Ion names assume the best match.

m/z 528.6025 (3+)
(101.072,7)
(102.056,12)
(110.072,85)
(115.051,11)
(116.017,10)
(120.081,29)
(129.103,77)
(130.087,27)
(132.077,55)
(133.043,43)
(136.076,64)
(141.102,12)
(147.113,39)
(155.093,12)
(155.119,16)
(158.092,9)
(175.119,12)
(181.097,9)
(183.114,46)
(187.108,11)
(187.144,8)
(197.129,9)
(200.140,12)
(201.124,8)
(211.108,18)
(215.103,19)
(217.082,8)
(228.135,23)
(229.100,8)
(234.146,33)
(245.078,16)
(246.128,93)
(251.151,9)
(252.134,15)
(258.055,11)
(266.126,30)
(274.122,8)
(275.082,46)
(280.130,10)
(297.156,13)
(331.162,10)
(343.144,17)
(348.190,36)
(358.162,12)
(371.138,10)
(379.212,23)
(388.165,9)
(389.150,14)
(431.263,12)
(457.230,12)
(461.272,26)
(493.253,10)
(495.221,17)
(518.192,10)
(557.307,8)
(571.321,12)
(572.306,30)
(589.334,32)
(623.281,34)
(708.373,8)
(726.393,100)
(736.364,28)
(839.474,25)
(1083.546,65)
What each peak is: y1+ at 147.113, y2+ at 234.146, y3+ at 348.190, y4+ at 461.272, y5+ at 589.334, y6+ at 726.393, y7+ at 839.474, y9+ at 1083.546, b2+ at 228.135, b3+ at 388.165, y1-H2O+ at 129.103, y1-NH3+ at 130.087, y3-NH3+ at 331.162, y5-H2O+ at 571.321, y5-NH3+ at 572.306, y6-H2O+ at 708.373, b2-NH3+ at 211.108, b3-NH3+ at 371.138, a2+ at 200.140, int(IDE) at 358.162, int(IHQ) at 379.212, int(C(+57.02)ID) at 389.150, int(HQIN) at 493.253, int(DEIH) at 495.221, int(C(+57.02)IDE) at 518.192, immonium Q at 101.072, immonium E at 102.056, immonium H at 110.072, immonium C(cam) at 133.043
Top hit: INC(+57.02)IDEIHQINSK
Estimated confidence: near certain, 99%
PTMs: carbamidomethylation on C3
Monoisotopic mass: 1582.7773 Da
Bonds covered: 10 of 12
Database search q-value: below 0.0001
Residues the ladder does not order: I1-N2, D5-E6

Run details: The sample: material: cell pellet. Cleavage enzyme: trypsin. Data were collected on Q Exactive.